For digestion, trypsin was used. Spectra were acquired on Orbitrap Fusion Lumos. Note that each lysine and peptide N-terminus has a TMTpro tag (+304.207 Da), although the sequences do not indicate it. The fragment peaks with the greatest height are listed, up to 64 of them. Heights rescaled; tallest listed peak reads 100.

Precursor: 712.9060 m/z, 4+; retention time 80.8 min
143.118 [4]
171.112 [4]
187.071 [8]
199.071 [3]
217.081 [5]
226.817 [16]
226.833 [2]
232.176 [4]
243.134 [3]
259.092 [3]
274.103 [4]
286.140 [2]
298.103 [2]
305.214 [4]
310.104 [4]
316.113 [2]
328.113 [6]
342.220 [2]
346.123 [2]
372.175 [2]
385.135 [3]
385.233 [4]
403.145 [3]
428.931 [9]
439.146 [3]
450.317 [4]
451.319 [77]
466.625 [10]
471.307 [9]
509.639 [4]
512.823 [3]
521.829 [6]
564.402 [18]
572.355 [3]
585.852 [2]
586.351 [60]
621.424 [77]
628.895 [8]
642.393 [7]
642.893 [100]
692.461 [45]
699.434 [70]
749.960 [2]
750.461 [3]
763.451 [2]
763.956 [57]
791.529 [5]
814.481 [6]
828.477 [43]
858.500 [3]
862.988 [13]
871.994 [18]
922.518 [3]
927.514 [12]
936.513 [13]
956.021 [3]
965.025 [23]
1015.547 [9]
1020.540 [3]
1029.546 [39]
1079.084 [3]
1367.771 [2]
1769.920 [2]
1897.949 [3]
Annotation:
  451.319 y1
  564.402 y2
  621.424 y3
  692.461 y4
  791.529 y5
  471.307 b3^2+
  521.829 b4^2+
  586.351 b5^2+
  642.893 b6^2+
  699.434 b7^2+
  763.956 b8^2+
  828.477 b9^2+
  871.994 b10^2+
  936.513 b11^2+
  965.025 b12^2+
  1029.546 b13^2+
  1079.084 b14^2+
  512.823 b4-H2O^2+
  862.988 b10-H2O^2+
  927.514 b11-H2O^2+
  956.021 b12-H2O^2+
  1020.540 b13-H2O^2+
  143.118 int VA-CO
  171.112 int VA
  187.071 int EG
  199.071 int ES-H2O
  217.081 int ES
  243.134 int EI
  259.092 int EE
  274.103 int SEG
  286.140 int GEV
  298.103 int EGE-H2O
  316.113 int EGE
  328.113 int EES-H2O
  346.123 int EES
  372.175 int IEE
  403.145 int ESEG
  305.214 tag ion
Proposed sequence: GFKTEIIEESEGEVAGIK - 0.99
PTMs: only the fixed ones
Calculated monoisotopic mass: 2847.6051 Da
Precursor error: -3.6 ppm
Intensity explained: 86%
Backbone bonds with an ion: 15 of 17
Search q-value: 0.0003